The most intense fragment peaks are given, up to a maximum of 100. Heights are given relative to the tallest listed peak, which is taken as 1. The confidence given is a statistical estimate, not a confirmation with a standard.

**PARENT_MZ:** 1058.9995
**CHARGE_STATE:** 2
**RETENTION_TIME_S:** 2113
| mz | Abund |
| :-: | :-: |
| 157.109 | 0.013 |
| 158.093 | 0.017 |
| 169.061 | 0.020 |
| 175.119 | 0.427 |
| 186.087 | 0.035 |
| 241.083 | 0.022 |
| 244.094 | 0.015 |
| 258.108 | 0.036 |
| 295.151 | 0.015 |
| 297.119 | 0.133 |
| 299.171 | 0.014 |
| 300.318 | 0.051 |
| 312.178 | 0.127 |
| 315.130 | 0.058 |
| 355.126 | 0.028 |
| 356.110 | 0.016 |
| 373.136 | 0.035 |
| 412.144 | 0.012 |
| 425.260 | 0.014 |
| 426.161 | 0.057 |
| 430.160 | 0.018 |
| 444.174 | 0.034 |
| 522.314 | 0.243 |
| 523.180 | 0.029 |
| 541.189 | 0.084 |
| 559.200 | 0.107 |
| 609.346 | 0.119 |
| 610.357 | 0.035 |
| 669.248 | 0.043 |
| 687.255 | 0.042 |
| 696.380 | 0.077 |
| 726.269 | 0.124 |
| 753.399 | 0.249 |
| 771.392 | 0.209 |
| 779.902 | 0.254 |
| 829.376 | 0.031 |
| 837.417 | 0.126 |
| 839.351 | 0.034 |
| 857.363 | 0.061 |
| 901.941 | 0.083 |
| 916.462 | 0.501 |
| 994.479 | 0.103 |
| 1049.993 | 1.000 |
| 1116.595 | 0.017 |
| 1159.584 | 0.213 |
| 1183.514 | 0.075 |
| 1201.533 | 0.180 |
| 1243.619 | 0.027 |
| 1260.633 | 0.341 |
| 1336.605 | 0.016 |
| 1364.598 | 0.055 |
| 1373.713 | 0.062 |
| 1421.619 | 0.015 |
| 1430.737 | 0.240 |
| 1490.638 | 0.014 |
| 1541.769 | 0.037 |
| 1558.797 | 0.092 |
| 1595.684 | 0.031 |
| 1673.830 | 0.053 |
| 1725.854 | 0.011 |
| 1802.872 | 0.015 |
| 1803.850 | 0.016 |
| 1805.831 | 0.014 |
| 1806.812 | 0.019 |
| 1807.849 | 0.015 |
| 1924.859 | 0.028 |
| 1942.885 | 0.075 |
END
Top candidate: EGQEDQGLTKDYGSSPLHR - 99%
PTMs: none
Chemical formula: C88H137N27O34
Calculated monoisotopic mass: 2115.9821 Da
Intensity explained: 95%
Backbone bonds with an ion: 16 of 18
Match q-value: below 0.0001
Source protein: Polypyrimidine tract-binding protein 1 (Ptbp1, P17225)
Taxon: Mus musculus
Observed mass: 2115.984 Da
Stretches of unproven order: G2-Q3, K10-D11
Labelled peaks:
- 157.11: y1-H2O
- 158.09: y1-NH3
- 169.06: b2-H2O
- 175.12: y1
- 186.09: internal-GQ
- 244.09: internal-DQ
- 258.11: internal-QE
- 295.15: y2-NH3
- 297.12: b3-H2O
- 299.17: internal-QGL
- 312.18: y2
- 315.13: b3
- 355.13: internal-QED-H2O
- 373.14: internal-QED
- 425.26: y3
- 426.16: b4-H2O
- 430.16: internal-GQED
- 444.17: b4
- 522.31: y4
- 541.19: b5-H2O
- 559.20: b5
- 609.35: y5
- 669.25: b6-H2O
- 687.26: b6
- 696.38: y6
- 726.27: b7-H2O
- 753.40: y7
- 771.39: y14-NH3^2
- 779.90: y14^2
- 837.42: y15^2
- 839.35: b8-H2O
- 857.36: b8
- 901.94: y16^2
- 916.46: y8
- 994.48: y18^2
- 1049.99: precursor-H2O^2
- 1159.58: y10
- 1183.51: b11-H2O
- 1201.53: b11
- 1260.63: y11
- 1336.61: a12
- 1364.60: b12
- 1373.71: y12
- 1421.62: b13
- 1430.74: y13
- 1490.64: b14-H2O
- 1541.77: y14-NH3
- 1558.80: y14
- 1595.68: b15
- 1673.83: y15
- 1802.87: y16
- 1805.83: b17
- 1924.86: b18-H2O
- 1942.89: b18

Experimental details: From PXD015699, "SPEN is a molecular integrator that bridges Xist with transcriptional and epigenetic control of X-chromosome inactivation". Sample from Mus musculus. Sample conditions: material: nuclear extract; extract: GFP-trap immunoprecipitate. Digestion of the proteins employed trypsin. MS2 spectra: HCD, acquired on Q Exactive HF-X.